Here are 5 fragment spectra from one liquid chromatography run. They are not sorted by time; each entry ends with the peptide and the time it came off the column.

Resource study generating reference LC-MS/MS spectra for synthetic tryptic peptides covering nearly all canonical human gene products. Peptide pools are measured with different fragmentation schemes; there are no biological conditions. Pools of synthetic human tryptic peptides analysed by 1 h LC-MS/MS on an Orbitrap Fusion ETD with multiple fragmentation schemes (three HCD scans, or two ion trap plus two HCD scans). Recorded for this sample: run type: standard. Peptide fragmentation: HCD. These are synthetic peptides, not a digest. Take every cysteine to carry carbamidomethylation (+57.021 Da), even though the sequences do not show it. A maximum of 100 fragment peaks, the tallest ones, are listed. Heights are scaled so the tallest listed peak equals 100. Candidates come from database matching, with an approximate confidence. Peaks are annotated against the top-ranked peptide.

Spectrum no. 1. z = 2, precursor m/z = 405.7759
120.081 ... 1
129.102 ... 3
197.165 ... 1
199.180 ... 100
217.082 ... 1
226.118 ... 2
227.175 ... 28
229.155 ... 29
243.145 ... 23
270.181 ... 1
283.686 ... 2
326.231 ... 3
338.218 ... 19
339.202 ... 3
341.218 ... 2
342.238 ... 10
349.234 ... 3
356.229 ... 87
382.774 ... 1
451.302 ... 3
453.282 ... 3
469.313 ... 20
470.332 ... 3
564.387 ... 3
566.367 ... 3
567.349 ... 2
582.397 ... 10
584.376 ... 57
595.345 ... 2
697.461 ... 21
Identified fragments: 229.16 y2 +PL | 342.24 y3 +L | 470.33 y4 +K | 584.38 y5 +N | 697.46 y6 +I | 349.23 y6^2 | 227.18 b2 +II | 341.22 b3 +N | 469.31 b4 +K | 582.40 b5 +L | 567.35 y5-NH3 | 451.30 b4-H2O | 564.39 b5-H2O | 199.18 a2 | 243.15 NK internal | 356.23 INK internal | 453.28 NKLP internal
Sequence: IINKLPL 99%
Elution time: 40.5 minutes

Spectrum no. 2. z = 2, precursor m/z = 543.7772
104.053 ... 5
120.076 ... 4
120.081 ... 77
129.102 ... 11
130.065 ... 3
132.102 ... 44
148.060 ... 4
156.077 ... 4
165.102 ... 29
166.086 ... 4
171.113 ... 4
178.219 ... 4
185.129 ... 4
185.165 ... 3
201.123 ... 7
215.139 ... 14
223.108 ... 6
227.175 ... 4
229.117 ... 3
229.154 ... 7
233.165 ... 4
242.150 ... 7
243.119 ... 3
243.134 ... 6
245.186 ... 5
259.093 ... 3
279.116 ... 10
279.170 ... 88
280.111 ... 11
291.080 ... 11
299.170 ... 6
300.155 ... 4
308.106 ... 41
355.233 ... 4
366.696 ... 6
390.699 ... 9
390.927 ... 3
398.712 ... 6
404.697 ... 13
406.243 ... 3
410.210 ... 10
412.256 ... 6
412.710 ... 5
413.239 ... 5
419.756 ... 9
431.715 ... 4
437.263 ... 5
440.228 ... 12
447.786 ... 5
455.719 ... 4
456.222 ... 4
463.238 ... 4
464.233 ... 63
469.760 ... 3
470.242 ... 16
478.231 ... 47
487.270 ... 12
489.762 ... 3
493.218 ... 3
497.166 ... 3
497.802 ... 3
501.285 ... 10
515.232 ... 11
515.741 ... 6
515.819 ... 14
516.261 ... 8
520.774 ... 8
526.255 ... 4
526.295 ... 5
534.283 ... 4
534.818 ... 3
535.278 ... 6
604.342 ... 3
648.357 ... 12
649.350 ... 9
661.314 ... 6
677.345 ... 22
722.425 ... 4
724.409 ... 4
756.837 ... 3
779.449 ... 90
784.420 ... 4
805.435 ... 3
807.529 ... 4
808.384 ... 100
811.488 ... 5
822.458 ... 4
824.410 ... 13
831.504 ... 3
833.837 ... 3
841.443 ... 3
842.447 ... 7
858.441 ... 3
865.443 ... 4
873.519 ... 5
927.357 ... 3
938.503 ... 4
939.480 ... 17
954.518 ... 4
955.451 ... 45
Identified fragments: 132.10 y1 +L | 279.17 y2 +F | 410.21 y3 +M | 722.43 y6 +KAL | 779.45 y7 +G | 939.48 y8 +C | 470.24 y8^2 | 308.11 b2 +FC | 493.22 b4 +GK | 677.35 b6 +AL | 808.38 b7 +M | 404.70 b7^2 | 955.45 b8 +F | 478.23 b8^2 | 280.11 a2 | 649.35 a6 | 185.13 AL internal | 279.12 MF internal | 463.24 ALMF internal | 104.05 imm. M | 120.08 imm. F
Sequence: FCGKALMFL 99%
Elution time: 51.4 minutes

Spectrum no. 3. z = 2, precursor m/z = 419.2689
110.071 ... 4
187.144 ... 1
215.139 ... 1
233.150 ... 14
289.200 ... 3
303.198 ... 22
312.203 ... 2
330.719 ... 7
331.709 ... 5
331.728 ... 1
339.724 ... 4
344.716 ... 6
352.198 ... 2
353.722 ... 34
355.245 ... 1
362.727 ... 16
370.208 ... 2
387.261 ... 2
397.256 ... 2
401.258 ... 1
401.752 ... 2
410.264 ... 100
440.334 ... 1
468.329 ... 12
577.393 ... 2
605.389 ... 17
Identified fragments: 233.15 y2 +TI | 370.21 y3 +H | 355.25 b3 +RVV | 468.33 b4 +L | 605.39 b5 +H | 303.20 b5^2 | 353.72 b6^2 +T | 215.14 y2-H2O | 352.20 y3-H2O | 344.72 b6-H2O^2 | 440.33 a4 | 577.39 a5 | 410.26 p-H2O^2 | 110.07 imm. H
Sequence: RVVLHTI 95%
Elution time: 26.0 minutes

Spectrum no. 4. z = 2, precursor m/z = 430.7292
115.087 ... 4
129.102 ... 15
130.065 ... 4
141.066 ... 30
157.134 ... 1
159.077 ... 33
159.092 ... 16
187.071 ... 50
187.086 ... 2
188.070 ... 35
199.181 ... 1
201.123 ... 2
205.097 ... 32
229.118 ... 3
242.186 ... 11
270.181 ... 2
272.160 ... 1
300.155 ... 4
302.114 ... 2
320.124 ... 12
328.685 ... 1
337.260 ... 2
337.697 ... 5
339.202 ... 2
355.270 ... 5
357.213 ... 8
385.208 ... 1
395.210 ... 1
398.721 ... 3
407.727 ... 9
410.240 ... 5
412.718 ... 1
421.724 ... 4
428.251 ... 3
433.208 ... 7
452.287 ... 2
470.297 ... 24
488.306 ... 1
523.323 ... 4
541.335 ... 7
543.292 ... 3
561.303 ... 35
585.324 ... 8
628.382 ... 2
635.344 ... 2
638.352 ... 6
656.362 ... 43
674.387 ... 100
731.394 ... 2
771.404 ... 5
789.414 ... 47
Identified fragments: 205.10 y1 +W | 320.12 y2 +D | 433.21 y3 +L | 561.30 y4 +K | 674.39 y5 +L | 337.70 y5^2 | 789.41 y6 +D | 395.21 y6^2 | 187.07 b2 +AD | 300.16 b3 +L | 428.25 b4 +K | 541.34 b5 +L | 656.36 b6 +D | 328.69 b6^2 | 187.09 y1-H2O | 302.11 y2-H2O | 543.29 y4-H2O | 771.40 y6-H2O | 410.24 b4-H2O | 523.32 b5-H2O | 638.35 b6-H2O | 159.08 a2 | 272.16 a3 | 421.72 p-H2O^2 | 201.12 DL-CO internal | 229.12 DL internal | 242.19 LK internal | 355.27 LKL internal | 357.21 DLK internal | 470.30 DLKL internal | 159.09 imm. W
Sequence: ADLKLDW 99%
Elution time: 43.3 minutes

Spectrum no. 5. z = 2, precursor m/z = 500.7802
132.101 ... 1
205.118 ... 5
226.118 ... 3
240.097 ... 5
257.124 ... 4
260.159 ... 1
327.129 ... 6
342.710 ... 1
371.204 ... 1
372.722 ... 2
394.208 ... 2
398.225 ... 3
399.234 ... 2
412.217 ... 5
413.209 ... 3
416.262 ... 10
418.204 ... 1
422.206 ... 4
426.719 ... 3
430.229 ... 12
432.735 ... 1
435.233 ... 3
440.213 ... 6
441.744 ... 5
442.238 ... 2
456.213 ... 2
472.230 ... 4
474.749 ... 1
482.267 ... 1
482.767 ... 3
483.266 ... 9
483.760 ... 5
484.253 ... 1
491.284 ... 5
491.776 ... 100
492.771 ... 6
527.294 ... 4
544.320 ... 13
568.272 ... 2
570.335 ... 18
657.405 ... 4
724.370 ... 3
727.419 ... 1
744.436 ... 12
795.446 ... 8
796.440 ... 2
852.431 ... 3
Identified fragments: 132.10 y1 +L | 260.16 y2 +Q | 416.26 y3 +R | 544.32 y4 +Q | 657.41 y5 +L | 744.44 y6 +S | 372.72 y6^2 | 257.12 b2 +QQ | 371.20 b6^2 | 435.23 b7^2 +Q | 399.23 y3-NH3 | 527.29 y4-NH3 | 240.10 b2-NH3 | 327.13 b3-NH3 | 440.21 b4-NH3 | 568.27 b5-NH3 | 724.37 b6-NH3 | 852.43 b7-NH3 | 426.72 b7-NH3^2 | 491.78 p-H2O^2
Sequence: QQSLQRQL 99%
Elution time: 23.4 minutes